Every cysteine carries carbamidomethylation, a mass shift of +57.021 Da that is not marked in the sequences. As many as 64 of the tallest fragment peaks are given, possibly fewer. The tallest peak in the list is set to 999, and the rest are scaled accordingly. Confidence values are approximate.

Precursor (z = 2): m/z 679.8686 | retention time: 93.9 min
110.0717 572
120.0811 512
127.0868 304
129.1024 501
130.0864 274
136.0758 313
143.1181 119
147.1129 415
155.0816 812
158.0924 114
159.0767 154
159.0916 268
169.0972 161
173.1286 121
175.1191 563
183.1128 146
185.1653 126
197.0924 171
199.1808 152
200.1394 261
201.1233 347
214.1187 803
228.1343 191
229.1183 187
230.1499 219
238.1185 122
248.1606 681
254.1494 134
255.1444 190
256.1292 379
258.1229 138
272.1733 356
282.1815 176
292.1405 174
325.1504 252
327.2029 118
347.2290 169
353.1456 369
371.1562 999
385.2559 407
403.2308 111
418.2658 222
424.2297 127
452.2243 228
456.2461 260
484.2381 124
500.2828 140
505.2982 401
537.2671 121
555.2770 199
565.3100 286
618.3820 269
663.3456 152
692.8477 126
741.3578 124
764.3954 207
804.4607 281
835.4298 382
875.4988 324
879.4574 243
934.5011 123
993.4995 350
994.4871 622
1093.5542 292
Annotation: y1 at 147.1129, y2 at 248.1606, y3 at 347.2290, y4 at 418.2658, y5 at 505.2982, y6 at 618.3820, y7 at 804.4607, y8 at 875.4988, b2 at 155.0816, b3 at 256.1292, b4 at 371.1562, b5 at 484.2381, b6 at 555.2770, b7 at 741.3578, y1-H2O at 129.1024, y1-NH3 at 130.0864, y2-H2O at 230.1499, b3-H2O at 238.1185, b4-H2O at 353.1456, b6-H2O at 537.2671, a2 at 127.0868, a3 at 228.1343, a5 at 456.2461, internal GT at 159.0767, internal LS-CO at 173.1286, internal LS-H2O at 183.1128, internal LS at 201.1233, internal DL at 229.1183, internal AW at 258.1229, Imm-W at 159.0916
Peptide: PGTDLAWLSAVTK
Confidence: 0.99
Mods: none
Formula: C62H99N15O19
Theoretical neutral mass: 1357.7242 Da
Precursor mass error: -1.1 ppm
Share of listed intensity explained: 50%
Taxon: Staphylococcus aureus
Order not fixed by the main ion series: P1-G2

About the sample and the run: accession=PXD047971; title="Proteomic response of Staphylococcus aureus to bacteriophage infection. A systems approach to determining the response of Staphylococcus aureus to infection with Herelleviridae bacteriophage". Sample: Staphylococcus aureus. Experimental condition: strain: SA191REV (sequence type 239); material: cells; medium: LB. The digest was prepared with trypsin. Data were collected on Q Exactive HF.